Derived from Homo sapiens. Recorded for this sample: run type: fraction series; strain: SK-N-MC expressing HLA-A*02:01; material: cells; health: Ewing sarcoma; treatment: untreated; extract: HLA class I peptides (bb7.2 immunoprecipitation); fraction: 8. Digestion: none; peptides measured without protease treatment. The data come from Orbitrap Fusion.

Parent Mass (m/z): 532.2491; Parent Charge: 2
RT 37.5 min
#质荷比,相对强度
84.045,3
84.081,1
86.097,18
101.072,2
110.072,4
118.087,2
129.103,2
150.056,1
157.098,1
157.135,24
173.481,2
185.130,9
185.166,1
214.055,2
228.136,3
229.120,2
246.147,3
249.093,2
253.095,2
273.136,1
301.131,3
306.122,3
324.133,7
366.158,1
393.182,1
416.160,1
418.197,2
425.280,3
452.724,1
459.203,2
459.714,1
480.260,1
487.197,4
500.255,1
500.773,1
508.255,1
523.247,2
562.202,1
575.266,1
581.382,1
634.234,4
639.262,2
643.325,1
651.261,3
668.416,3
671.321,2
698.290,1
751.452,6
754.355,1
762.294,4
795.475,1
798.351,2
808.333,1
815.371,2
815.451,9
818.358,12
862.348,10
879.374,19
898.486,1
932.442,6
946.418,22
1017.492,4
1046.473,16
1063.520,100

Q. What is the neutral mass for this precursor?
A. It comes to 1062.484 Da, via (m/z − 1.00728) × 2.

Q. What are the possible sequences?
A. {"AIADHYM[+15.9949]QV": "99%"}

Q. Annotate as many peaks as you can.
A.
imm. Q-NH3: 84.045
imm. L/I: 86.097
imm. Q: 101.072
imm. H: 110.072
y1: 118.087
a2: 157.135
b2: 185.130
y2-H2O: 228.136
y2-NH3: 229.120
y2: 246.147
internal ADH: 324.133
y3: 393.182
internal DHY: 416.160
a5: 480.260
internal ADHY: 487.197
parent-CH4SO++: 500.255
b5: 508.255
parent-H2O++: 523.247
a6: 643.325
b6: 671.321
b7-CH4SO: 754.355
y6: 808.333
y7-CH4SO: 815.371
b7: 818.358
y7-NH3: 862.348
y7: 879.374
b8: 946.418

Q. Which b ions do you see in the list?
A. b2, b5, b6, b7 and b8.

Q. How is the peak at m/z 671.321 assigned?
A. Ion b6 is the peak at m/z 671.321: the first 6 residues (AIADHY), charge 1+.